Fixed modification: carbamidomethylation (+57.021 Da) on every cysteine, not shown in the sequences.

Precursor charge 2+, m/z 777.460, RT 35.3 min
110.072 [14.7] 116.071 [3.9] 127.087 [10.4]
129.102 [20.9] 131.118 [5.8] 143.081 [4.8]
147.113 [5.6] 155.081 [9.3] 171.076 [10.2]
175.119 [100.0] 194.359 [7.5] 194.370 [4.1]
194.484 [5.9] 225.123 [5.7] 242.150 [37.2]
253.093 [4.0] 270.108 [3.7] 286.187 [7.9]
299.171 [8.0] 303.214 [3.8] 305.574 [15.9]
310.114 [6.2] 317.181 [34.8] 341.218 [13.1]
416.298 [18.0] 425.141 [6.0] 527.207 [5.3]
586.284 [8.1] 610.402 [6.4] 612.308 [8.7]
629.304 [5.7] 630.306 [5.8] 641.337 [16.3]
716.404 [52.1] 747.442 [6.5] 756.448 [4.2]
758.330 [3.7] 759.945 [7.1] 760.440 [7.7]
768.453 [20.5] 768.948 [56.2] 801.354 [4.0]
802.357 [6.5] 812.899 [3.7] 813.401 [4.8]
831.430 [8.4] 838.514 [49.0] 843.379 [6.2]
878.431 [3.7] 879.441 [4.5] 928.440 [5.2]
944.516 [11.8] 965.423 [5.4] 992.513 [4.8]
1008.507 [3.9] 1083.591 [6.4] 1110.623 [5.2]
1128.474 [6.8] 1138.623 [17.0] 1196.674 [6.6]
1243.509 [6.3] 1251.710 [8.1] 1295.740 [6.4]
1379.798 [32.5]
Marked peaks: 175.12 y1+, 225.12 b2-NH3+, 242.15 b2+, 286.19 y2-NH3+, 303.21 y2+, 341.22 b3+, 416.30 y3+, 610.40 b5+, 716.40 y6+, 768.45 parent-H2O++, 768.95 parent-NH3++, 831.43 y7+, 838.51 b7+, 944.52 y8+, 1083.59 y9-NH3+, 1110.62 a10+, 1138.62 b10+, 1196.67 y10-NH3+, 1251.71 b11+, 1295.74 y11-NH3+, 1379.80 b12+
Candidates, best first:
1. LQVLRLDGNEIKR, very strong
Chemical formula: C67H120N22O20
Calculated mass: 1552.9049 Da
Matched intensity: 59%
Bond coverage: 8 of 12
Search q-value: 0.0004
From protein: Fibromodulin (Fmod, P50608)
Position in protein: 345-357
Species: Mus musculus
Residues whose order the peaks leave open: L1-Q2, L4-R5, G8-E10

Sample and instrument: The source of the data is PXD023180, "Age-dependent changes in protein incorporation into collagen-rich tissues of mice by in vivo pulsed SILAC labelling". Species of origin: Mus musculus. Conditions of this sample: treatment: pulsed SILAC heavy lysine diet. The peptides come from proteins digested with trypsin. Peptides were fragmented with HCD.